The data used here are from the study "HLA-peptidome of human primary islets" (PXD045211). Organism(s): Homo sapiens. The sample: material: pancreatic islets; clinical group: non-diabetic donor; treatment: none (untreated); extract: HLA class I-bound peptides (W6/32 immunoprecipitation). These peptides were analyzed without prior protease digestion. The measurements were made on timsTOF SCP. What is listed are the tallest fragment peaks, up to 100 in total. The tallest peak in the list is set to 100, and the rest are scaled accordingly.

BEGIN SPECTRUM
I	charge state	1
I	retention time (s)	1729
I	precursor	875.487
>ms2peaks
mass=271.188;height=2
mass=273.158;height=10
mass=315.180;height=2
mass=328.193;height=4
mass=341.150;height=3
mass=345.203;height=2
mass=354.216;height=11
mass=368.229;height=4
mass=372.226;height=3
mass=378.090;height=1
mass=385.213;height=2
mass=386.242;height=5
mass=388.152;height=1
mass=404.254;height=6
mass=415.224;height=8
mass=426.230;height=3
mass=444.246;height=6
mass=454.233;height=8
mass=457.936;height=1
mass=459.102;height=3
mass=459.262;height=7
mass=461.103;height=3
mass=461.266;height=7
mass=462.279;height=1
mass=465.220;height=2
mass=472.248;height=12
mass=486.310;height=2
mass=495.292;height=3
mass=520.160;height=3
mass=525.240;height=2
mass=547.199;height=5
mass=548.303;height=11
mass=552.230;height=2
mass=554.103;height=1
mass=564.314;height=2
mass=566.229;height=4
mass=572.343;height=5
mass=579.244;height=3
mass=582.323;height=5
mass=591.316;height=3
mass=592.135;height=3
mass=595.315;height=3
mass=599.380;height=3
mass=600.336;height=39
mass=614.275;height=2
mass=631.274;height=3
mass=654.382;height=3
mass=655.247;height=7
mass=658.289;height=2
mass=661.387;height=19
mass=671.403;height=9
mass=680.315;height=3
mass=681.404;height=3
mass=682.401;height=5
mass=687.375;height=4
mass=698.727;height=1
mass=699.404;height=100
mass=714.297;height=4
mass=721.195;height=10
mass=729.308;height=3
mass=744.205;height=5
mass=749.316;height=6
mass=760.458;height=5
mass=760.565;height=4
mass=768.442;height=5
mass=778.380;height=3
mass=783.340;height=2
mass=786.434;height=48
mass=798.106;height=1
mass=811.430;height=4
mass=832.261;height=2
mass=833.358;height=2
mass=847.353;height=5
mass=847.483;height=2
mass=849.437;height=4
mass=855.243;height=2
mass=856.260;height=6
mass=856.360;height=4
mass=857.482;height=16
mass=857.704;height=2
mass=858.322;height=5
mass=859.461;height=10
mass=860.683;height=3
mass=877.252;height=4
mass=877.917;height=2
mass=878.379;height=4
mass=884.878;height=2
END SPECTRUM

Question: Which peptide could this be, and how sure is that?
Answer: DVLSGKVSA
Confidence in the match: very high

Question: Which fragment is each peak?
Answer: {"int(SGK)": 273.16, "b3": 328.19, "int(SGKV)": 372.23, "y4-H2O": 386.24, "y4": 404.25, "b4": 415.22, "y5-NH3": 444.25, "b5-H2O": 454.23, "y5": 461.27, "b5": 472.25, "y6": 548.30, "a6": 572.34, "b6-H2O": 582.32, "b6": 600.34, "y7": 661.39, "a7": 671.40, "b7-H2O": 681.40, "b7": 699.40, "y8": 760.46, "b8-H2O": 768.44, "b8": 786.43, "parent-H2O": 857.48}

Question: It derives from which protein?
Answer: Eukaryotic translation initiation factor 3 subunit F (EIF3F, O00303), residues 292 to 300.

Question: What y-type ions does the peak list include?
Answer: y4, y5, y6, y7 and y8.

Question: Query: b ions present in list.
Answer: b3, b4, b5, b6, b7 and b8.